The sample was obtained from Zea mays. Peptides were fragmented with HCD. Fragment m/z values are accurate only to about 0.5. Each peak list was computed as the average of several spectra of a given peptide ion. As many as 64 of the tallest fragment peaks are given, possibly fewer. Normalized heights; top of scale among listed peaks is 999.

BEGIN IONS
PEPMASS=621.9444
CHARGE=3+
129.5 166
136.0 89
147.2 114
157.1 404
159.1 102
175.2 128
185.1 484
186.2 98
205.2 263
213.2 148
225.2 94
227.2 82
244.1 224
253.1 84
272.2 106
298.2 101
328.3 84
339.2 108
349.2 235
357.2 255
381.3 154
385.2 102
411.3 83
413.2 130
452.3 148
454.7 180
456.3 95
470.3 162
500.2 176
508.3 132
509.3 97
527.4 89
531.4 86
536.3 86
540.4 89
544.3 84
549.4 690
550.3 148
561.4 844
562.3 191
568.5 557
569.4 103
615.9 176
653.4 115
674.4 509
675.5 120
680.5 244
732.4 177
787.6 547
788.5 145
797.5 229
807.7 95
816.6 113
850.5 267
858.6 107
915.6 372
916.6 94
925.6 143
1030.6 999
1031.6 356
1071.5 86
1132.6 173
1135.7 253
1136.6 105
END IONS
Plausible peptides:
1) TMDC(+57.02)HSPGQGLMPASFK, confident
PTMs: carbamidomethylation on C4
Formula: C78H122N22O25S3
Monoisotopic mass: 1862.8114 Da
Intensity explained: 21%
Bonds covered: 9 of 16
Residues the ladder does not order: T1-M2, D3-S6, P7-Q9, S15-F16
Explained peaks:
147.2: y1
205.2: a2
381.3: y3
452.3: y4
527.4: b10-H2O^2
531.4: y5-H2O
536.3: b10^2
549.4: y5
550.3: y5+i
680.5: y6
732.4: b6
816.6: y15^2
850.5: y8
1071.5: b10
1132.6: y11